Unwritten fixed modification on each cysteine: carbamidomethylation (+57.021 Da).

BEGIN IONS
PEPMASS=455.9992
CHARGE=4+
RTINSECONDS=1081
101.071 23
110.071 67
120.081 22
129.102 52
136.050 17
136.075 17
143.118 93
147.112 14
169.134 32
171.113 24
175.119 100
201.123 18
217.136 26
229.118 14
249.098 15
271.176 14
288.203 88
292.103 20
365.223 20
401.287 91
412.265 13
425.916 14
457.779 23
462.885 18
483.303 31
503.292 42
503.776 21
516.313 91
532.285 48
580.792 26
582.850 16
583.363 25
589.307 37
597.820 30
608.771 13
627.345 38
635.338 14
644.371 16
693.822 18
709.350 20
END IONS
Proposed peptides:
1) GLEHRGKLDGNQDLIR - 99%
Calculated monoisotopic mass: 1819.9653 Da | Matched intensity: 61% | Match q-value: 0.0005 | Source protein: Isocitrate dehydrogenase [NADP], mitochondrial (IDH2, P48735) | Protein's organism: Homo sapiens | Order taken from the database: G1-L2, E3-D9
Annotation: 101.071 = immonium Q, 110.071 = immonium H, 143.118 = a2, 171.113 = b2, 175.119 = y1, 201.123 = internal-LD-CO, 229.118 = internal-LD, 271.176 = y2-NH3, 288.203 = y2, 401.287 = y3, 503.776 = b9 2+, 516.313 = y4, 532.285 = b10 2+, 580.792 = b11-NH3 2+, 589.307 = b11 2+, 627.345 = y5-NH3, 644.371 = y5

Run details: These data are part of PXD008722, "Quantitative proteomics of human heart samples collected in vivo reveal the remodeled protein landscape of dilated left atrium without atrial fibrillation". The sample material stems from Homo sapiens. Peptides were produced with trypsin as the protease. How were the spectra acquired? On Q Exactive, using HCD.